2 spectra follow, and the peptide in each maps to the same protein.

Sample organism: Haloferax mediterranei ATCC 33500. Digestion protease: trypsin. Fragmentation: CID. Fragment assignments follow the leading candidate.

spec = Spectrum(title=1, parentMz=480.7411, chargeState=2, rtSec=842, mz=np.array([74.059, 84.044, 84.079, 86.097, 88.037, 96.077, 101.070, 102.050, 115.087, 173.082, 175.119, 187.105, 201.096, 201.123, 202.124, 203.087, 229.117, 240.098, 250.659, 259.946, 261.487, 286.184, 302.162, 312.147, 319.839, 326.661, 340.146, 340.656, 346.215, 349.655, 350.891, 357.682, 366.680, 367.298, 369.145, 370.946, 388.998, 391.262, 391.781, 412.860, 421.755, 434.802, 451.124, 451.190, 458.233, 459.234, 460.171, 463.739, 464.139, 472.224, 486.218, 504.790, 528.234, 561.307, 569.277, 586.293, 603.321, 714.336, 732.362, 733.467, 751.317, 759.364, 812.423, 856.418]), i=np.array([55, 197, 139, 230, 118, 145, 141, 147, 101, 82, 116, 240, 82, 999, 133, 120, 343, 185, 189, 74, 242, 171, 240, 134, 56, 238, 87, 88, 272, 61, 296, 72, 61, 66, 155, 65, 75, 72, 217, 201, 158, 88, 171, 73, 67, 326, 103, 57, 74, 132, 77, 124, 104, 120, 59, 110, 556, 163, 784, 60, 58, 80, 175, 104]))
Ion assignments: {"201.123": "a2", "732.362": "y5", "603.321": "y4", "229.117": "b2", "346.215": "y2", "302.162": "y4^2", "86.097": "Imm-L/I", "84.044": "Imm-E-18", "101.070": "Imm-Q", "472.224": "parent-17^2", "175.119": "y1", "586.293": "y4-17", "340.146": "b3-18", "486.218": "b4", "357.682": "y5-18^2", "458.233": "y3-17", "366.680": "y5^2"}
Top hit: DLEQEK(+43.01)R (fairly confident)

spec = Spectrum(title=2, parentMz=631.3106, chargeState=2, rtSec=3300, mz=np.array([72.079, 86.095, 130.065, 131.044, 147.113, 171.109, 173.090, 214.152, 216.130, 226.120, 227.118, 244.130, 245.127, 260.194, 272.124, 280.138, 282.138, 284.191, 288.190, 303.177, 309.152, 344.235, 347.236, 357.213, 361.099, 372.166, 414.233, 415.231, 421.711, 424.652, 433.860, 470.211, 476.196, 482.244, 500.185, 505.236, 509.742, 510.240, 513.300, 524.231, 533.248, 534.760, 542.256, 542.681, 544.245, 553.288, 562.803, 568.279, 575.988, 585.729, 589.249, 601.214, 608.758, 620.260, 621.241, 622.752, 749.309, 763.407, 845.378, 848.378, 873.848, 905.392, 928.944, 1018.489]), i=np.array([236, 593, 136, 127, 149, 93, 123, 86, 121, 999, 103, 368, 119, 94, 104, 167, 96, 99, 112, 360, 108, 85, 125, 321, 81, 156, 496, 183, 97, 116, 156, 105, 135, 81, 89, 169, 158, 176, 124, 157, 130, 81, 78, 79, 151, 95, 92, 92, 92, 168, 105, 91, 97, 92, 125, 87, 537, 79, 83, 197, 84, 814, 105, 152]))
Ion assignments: {"226.120": "b2-18", "905.392": "y9", "86.095": "Imm-L/I", "749.309": "y7", "414.233": "b4", "244.130": "b2", "303.177": "y3", "357.213": "b3", "72.079": "Imm-V", "848.378": "y8", "510.240": "y10^2 iso1", "505.236": "y5", "509.742": "y10^2", "1018.489": "y10", "131.044": "b1", "513.300": "b5", "216.130": "a2", "620.260": "y6"}
Top hit: (+43.01)-SILGVEDSDAGR (fairly confident)

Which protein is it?
A-type ATP synthase subunit I (atpI, I3R1C6).

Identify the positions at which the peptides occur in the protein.
SILGVEDSDAGR (71-82), DLEQEKR (221-227).

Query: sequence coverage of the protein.
19 of its 729 residues (3%).